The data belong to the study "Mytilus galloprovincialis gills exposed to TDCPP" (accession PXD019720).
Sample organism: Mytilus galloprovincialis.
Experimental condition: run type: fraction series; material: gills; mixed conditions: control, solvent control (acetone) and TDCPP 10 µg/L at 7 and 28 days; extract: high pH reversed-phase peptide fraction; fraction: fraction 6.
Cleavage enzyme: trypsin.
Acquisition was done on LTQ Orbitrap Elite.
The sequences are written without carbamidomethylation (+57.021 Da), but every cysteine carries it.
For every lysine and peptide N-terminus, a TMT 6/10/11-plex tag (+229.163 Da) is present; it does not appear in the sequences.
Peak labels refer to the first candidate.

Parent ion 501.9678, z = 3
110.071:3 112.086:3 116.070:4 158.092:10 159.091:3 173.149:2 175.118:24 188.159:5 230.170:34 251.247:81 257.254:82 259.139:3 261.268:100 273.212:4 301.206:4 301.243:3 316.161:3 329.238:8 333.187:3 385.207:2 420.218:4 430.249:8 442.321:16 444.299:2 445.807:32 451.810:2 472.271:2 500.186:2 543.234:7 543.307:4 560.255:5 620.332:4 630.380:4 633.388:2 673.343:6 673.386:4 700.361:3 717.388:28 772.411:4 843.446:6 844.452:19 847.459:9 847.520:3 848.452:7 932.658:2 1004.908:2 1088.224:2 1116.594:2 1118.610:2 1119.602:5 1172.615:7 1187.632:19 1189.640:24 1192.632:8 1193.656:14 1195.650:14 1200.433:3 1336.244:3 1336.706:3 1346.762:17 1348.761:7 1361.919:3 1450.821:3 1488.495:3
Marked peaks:
175.118 → y1 +R
333.187 → y3 +GT
420.218 → y4 +S
620.332 → y6 +SL
717.388 → y7 +P
301.206 → b1 +A
430.249 → b2 +E
158.092 → y1-17
259.139 → y2-17
316.161 → y3-17
700.361 → y7-17
273.212 → a1
112.086 → R-17 immonium
230.170 → intact tag
Hits: {"AEKPSLSGTR": "90%"}
Mods: only the fixed ones
Chemical formula: C59[13C]8H116N16[15N]2O20
Calculated monoisotopic mass: 1502.8822 Da
Matched intensity: 19%
Bonds covered: 7 of 9
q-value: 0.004
Protein: W2 domain-containing protein (MGAL_10B054127, A0A8B6D9H8)
Organism: Mytilus galloprovincialis